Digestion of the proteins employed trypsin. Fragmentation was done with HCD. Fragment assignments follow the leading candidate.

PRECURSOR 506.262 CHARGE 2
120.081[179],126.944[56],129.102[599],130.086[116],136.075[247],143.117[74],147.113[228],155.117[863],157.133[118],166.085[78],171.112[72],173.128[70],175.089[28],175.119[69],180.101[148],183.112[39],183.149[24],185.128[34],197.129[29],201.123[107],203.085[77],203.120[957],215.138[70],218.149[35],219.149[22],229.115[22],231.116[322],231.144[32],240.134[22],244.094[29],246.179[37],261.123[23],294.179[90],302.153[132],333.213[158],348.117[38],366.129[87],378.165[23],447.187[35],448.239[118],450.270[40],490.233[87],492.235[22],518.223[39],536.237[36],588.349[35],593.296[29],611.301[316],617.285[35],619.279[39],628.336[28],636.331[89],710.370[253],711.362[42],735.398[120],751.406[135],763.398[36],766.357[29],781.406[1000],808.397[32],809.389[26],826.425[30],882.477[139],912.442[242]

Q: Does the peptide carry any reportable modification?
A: No reportable modification.

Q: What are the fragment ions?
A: 147.113: y1, 246.179: y2, 333.213: y3, 448.239: y4, 611.301: y5, 710.370: y6, 781.406: y7, 912.442: y8, 231.116: b2, 302.153: b3, 129.102: y1-H2O, 130.086: y1-NH3, 593.296: y5-H2O, 763.398: y7-H2O, 203.120: a2, 143.117: AV-CO internal, 171.112: AV internal, 175.089: MA-CO internal, 203.085: MA internal, 348.117: YDS-H2O internal, 366.129: YDS internal, 378.165: VYD internal, 136.075: imm(Y)

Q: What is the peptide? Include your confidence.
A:
* VMAVYDSVK 0.99